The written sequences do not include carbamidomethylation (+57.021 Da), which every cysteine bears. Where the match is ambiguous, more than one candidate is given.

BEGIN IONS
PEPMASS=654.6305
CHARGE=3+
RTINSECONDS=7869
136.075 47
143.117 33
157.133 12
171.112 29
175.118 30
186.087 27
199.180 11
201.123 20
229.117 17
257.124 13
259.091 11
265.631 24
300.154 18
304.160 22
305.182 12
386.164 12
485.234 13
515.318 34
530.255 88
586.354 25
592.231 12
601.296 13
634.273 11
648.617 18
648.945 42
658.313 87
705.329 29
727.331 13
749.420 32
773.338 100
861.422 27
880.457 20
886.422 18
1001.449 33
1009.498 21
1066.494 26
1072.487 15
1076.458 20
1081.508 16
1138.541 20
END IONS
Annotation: imm. Y 136.08 | y(1)+ 175.12 | b(2)+ 186.09 | internal EV-CO 201.12 | internal EV 229.12 | b(3)+ 257.12 | internal EE 259.09 | y(4)++ 265.63 | internal AEV 300.15 | y(2)+ 304.16 | b(4)+ 386.16 | b(5)+ 485.23 | y(4)+ 530.26 | y(5)+ 601.30 | y(6)+ 658.31 | b(7)+ 727.33 | y(7)+ 773.34 | y(8)+ 886.42 | y(9)+ 1001.45 | y(10)+ 1072.49 | b(10)+ 1076.46
Best match: GQAEVQNYADIDGAPEER, very strong
Modifications: none
Elemental formula: C81H124N24O33
Error: -3.4 ppm
Intensity explained: 60%
Bond coverage: 14 of 17
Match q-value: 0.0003
Residues whose order the peaks leave open: G1-Q2, Q6-N7, P15-E16

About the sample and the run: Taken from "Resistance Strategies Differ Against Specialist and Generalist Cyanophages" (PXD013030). Sample conditions: organism: Synechococcus; treatment: cyanophage infection. Enzyme used for proteolysis: trypsin. Instrument = Q Exactive; fragmentation = HCD.